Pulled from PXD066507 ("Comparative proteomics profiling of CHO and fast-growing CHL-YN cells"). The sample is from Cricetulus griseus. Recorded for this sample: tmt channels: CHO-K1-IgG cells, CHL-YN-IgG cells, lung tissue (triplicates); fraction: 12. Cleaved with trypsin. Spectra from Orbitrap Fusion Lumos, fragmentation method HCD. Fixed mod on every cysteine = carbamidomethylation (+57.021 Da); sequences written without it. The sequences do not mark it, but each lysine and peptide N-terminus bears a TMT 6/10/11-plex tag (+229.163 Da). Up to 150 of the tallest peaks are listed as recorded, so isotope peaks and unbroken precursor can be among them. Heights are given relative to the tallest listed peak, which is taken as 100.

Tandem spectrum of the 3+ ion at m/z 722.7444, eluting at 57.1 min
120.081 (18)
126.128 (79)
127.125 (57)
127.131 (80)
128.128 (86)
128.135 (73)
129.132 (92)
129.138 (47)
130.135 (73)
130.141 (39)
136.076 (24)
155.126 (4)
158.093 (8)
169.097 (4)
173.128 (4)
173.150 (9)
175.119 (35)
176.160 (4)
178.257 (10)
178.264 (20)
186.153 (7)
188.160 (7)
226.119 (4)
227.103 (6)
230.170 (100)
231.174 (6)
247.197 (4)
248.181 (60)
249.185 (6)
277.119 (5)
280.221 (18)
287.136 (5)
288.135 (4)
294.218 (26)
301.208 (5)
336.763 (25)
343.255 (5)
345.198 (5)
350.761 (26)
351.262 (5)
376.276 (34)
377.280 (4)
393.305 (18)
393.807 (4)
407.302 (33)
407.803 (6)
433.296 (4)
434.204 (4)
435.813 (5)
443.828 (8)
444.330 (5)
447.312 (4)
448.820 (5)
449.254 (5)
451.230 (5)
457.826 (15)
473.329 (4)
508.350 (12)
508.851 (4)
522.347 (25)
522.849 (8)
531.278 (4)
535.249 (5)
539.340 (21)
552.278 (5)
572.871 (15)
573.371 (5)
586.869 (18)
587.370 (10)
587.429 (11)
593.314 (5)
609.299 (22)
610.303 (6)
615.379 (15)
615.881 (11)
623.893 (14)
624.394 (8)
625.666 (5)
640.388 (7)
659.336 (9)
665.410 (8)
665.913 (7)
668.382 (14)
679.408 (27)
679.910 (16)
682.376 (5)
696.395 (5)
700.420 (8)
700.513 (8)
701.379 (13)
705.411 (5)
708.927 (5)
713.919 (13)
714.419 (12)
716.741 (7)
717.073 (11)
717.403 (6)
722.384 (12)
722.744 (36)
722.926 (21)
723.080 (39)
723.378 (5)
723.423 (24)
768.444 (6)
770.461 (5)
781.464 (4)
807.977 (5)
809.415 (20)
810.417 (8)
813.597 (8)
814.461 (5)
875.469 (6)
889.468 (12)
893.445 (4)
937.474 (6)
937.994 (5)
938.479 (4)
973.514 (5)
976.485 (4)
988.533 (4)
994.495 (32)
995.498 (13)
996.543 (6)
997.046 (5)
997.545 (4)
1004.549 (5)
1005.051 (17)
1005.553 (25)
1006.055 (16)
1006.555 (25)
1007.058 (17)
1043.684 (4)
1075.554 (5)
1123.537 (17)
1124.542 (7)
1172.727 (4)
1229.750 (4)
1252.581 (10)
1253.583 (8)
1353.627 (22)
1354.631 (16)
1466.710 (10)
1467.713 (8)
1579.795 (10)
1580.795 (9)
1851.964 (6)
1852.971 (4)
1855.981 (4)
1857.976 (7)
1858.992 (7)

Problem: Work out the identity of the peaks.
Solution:
120.081,imm. F
126.128,tag reporter
127.125,tag reporter
127.131,tag reporter
128.128,tag reporter
128.135,tag reporter
129.132,tag reporter
129.138,tag reporter
130.135,tag reporter
130.141,tag reporter
158.093,y1-NH3
175.119,y1
226.119,y3²⁺
230.170,intact tag
231.174,intact tag M+1
277.119,internal FE
287.136,y2-NH3
294.218,b1²⁺
350.761,b2²⁺
351.262,b2²⁺ M+1
407.302,b3²⁺
407.803,b3²⁺ M+1
434.204,y3-NH3
448.820,b4-H2O²⁺
451.230,y3
457.826,b4²⁺
522.347,b5²⁺
522.849,b5²⁺ M+1
535.249,y4-NH3
552.278,y4
586.869,b6²⁺
587.370,b6²⁺ M+1
587.429,b1
609.299,y5
610.303,y5 M+1
615.379,b7²⁺
615.881,b7²⁺ M+1
679.408,b8²⁺
679.910,b8²⁺ M+1
700.513,b2
713.919,b9-H2O²⁺
714.419,b9-H2O²⁺ M+1
716.741,parent-H2O³⁺
717.073,parent-NH3³⁺
717.403,parent-NH3³⁺ M+1
722.744,parent³⁺
723.080,parent³⁺ M+1
770.461,b10-H2O²⁺
807.977,b11²⁺
809.415,y7
810.417,y7 M+1
813.597,b3
937.474,y8
938.479,y8 M+1
976.485,y9-H2O
994.495,y9
995.498,y9 M+1
1043.684,b5
1123.537,y10
1124.542,y10 M+1
1172.727,b6
1229.750,b7
1252.581,y11
1253.583,y11 M+1
1353.627,y12
1354.631,y12 M+1
1466.710,y13
1467.713,y13 M+1
1579.795,y14
1580.795,y14 M+1

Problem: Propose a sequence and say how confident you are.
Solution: KLLTEEGQSLGTFER - near certain, 99%

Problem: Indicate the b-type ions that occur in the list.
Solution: b1, b2, b3, b4, b5, b6, b7, b8 and b11.

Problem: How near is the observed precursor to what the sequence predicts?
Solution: Calculated m/z: 722.7439; error: +0.7 ppm.

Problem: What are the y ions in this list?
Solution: y1, y3, y4, y5, y7, y8, y9, y10, y11, y12, y13 and y14.